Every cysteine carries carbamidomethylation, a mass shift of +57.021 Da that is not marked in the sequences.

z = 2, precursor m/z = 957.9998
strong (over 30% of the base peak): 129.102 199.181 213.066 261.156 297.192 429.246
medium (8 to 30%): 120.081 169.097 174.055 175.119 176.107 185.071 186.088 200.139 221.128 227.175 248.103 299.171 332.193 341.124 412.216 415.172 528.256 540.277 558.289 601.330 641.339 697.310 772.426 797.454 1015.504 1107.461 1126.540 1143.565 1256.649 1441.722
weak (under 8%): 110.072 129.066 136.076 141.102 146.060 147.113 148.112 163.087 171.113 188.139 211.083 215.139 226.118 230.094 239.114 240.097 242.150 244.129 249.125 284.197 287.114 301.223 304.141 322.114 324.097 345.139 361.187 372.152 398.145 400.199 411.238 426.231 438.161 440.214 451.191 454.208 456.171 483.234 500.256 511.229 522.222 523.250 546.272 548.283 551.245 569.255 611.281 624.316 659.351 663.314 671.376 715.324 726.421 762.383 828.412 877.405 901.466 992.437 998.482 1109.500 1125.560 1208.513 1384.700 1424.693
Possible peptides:
1) LIGW[+3.9949]GQIQGGETIEPAKN	90%
PTMs: oxidation to kynurenine on W4 | Formula: C84H135N23O28 | Monoisotopic mass: 1913.9847 Da | Precursor mass error: +0.2 ppm | Share of listed intensity explained: 42% | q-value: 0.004
Fragment annotation: 261.156 = y2, 332.193 = y3, 429.246 = y4, 558.289 = y5, 671.376 = y6, 901.466 = y8, 1015.504 = y10, 1256.649 = y12, 1384.700 = y13, 1441.722 = y14, 227.175 = b2, 284.197 = b3, 659.351 = b6, 244.129 = y2-NH3, 411.238 = y4-H2O, 412.216 = y4-NH3, 540.277 = y5-H2O, 998.482 = y10-NH3, 1424.693 = y14-NH3, 641.339 = b6-H2O, 1125.560 = b11-H2O, 199.181 = a2, 297.192 = PAK internal, 299.171 = GQI internal, 345.139 = GGET internal, 361.187 = IGW[+3.9949] internal, 372.152 = QGGE internal

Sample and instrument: The study covers Spodoptera frugiperda and Trichoplusia ni. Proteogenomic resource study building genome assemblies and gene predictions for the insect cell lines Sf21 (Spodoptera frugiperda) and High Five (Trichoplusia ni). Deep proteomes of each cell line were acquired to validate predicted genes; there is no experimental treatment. The sample: strain: Sf21; material: cells; extract: tryptic peptides, high pH reversed-phase prefractionated; method: MaxQuant Andromeda peak list, HCD FTMS. The proteins were cleaved with trypsin. Fragments with a clear isotope pattern were recalculated as singly charged ions.